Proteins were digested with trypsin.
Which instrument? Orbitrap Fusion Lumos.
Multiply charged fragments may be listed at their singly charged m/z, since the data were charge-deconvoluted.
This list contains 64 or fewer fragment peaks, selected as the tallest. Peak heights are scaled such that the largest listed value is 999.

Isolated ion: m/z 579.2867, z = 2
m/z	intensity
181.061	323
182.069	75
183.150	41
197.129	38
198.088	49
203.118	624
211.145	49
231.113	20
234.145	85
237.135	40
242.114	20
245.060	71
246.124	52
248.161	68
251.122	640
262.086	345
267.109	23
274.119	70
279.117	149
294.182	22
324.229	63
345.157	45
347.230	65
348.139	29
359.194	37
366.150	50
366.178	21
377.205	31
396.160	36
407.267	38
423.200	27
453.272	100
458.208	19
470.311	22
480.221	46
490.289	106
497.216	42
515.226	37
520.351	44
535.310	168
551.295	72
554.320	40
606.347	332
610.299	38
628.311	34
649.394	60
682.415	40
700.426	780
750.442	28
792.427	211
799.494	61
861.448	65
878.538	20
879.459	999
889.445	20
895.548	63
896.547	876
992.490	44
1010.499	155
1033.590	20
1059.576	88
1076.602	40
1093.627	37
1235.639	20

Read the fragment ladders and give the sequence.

The precursor m/z of 579.2867 at charge 2+ translates to a neutral mass of 1156.559 Da.

The y series is read from the C-terminus and starts from water plus a proton (19.018):
y2 234.145: +215.127 = possibly K + S (order not shown)
y3 347.230: +113.085 = L/I
y5 535.310: +188.080 = possibly G + M, or S + T (order not shown)
y6 606.347: +71.037 = A
y7 792.427: +186.080 = W
y8 879.459: +87.032 = S
y9 1010.499: +131.040 = M
From the last y ion to the intact peptide (MH+): 147.07 = F

From the N-terminus, the b series, with one proton (1.007) as its origin:
b2 279.117: +278.110 = possibly D + Y, or F + M (order not shown)
b3 366.150: +87.033 = S

Sequence with mass gaps: FMSWA(188.080 Da)L(215.127 Da). L is written for L/I.

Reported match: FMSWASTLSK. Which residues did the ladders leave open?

188.080 = ST (calculated 188.080)
215.127 = SK (calculated 215.127)
Calculated mass 1156.559 Da; observed 1156.559 Da.

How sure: high
Peaks accounted for: [(234.145, "y2"), (251.122, "a2"), (279.117, "b2"), (345.157, "int(SWA)"), (347.230, "y3"), (348.139, "b3-18"), (366.150, "b3"), (535.310, "y5"), (606.347, "y6"), (792.427, "y7"), (861.448, "y8-18"), (879.459, "y8"), (992.490, "y9-18"), (1010.499, "y9")]